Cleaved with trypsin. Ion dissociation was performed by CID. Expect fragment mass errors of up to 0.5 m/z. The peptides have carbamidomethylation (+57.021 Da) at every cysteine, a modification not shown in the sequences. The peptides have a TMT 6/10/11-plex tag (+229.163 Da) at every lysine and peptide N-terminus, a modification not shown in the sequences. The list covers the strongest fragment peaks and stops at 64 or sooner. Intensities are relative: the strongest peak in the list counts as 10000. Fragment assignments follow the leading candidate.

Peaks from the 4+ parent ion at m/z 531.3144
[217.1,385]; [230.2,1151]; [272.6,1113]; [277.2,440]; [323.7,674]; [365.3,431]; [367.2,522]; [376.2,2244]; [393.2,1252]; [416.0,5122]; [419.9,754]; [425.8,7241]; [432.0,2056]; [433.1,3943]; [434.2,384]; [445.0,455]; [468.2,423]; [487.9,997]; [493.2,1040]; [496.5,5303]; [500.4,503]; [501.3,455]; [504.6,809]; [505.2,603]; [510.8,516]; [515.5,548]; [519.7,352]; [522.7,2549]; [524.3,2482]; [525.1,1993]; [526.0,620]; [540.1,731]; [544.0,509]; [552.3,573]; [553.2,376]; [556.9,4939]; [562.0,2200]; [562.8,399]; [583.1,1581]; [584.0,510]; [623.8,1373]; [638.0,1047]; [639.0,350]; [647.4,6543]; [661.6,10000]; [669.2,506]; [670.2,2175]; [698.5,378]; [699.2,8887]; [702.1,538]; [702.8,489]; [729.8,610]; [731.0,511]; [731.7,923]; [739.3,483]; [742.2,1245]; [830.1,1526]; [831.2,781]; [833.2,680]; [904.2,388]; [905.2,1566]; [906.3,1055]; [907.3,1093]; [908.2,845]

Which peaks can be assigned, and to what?
y1 +K = 376.2 | y7+++ = 425.8 | y9+++ +SD = 493.2 | b7++ = 468.2 | b8++ +K = 647.4 | y5++ or b6-H2O++ = 416.0 | y7++ or b8-H2O++ = 638.0

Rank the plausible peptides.
FGVLSDSKPEEVK
Estimated confidence: very likely, 90%
Close rivals: none in contention

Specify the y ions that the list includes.
y1, y7 and y9.